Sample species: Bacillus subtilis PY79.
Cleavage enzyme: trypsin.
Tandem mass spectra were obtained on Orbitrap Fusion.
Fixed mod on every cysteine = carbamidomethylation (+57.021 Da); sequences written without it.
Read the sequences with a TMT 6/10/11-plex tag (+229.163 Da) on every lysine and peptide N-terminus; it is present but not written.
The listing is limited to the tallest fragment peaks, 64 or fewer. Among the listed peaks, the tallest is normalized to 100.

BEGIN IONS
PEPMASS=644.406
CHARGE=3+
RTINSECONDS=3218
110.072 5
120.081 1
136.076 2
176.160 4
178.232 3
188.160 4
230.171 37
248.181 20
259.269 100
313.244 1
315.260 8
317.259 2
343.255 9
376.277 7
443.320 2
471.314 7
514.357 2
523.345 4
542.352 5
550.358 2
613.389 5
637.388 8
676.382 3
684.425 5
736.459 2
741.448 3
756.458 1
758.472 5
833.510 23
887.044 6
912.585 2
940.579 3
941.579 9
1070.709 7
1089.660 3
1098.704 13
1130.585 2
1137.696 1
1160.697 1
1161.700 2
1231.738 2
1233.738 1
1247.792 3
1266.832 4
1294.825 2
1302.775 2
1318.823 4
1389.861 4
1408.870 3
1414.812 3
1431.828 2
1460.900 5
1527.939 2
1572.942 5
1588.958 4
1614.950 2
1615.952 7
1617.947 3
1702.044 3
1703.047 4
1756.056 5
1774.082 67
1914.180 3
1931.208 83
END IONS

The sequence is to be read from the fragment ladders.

A precursor at m/z 644.406 with charge 3+ means a neutral mass of 1930.196 Da.

For the y series, read from the C-terminus and start from water plus a proton (19.018):
y1 376.277: +357.259 = K(+229.16)
y2 523.345: +147.068 = F
y3 637.388: +114.043 = N
y4 736.459: +99.071 = V
y5 833.510: +97.051 = P
y7 1247.792: +414.282 = a gap that fits G + K(+229.16) (order open)
y8 1318.823: +71.031 = A
y9 1389.861: +71.038 = A
y10 1460.900: +71.039 = A
y11 1588.958: +128.058 = Q
Whole peptide (MH+) minus the last y ion: 342.25 = L/I with the terminal +229.16

b ions: N-terminus first, starting mass one proton (1.007):
b1 343.255: +342.248 = L/I with the terminal +229.16
b2 471.314: +128.059 = Q
b3 542.352: +71.038 = A
b4 613.389: +71.037 = A
b5 684.425: +71.036 = A
b6 741.448: +57.023 = G
b7 1098.704: +357.256 = K(+229.16)
b9 1294.825: +196.121 = a gap that fits P + V (order open)
b10 1408.870: +114.045 = N
Step from the last b ion to MH+ less water: 504.32 = a gap that fits F + K(+229.16) (order open)

It matches LQAAAGKPVNFK, which is 1930.197 Da by calculation. Telling L from I takes more than these masses.

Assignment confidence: near certain
Peak identities:
| m/z | ion |
|---|---|
| 1931.208 | p |
| 230.171 | intact tag |
| 833.510 | y5 |
| 1098.704 | b7 |
| 343.255 | b1 |
| 637.388 | y3 |
| 315.260 | a1 |
| 471.314 | b2 |
| 376.277 | y1 |
| 1070.709 | a7 |
| 613.389 | b4 |
| 1460.900 | y10 |
| 542.352 | b3 |
| 684.425 | b5 |
| 523.345 | y2 |
| 1588.958 | y11 |
| 1318.823 | y8 |
| 1389.861 | y9 |
| 1266.832 | a9 |
| 741.448 | b6 |
| 1408.870 | b10 |
| 1247.792 | y7 |
| 514.357 | a3 |
| 1294.825 | b9 |
| 736.459 | y4 |
| 443.320 | a2 |
| 120.081 | immonium F |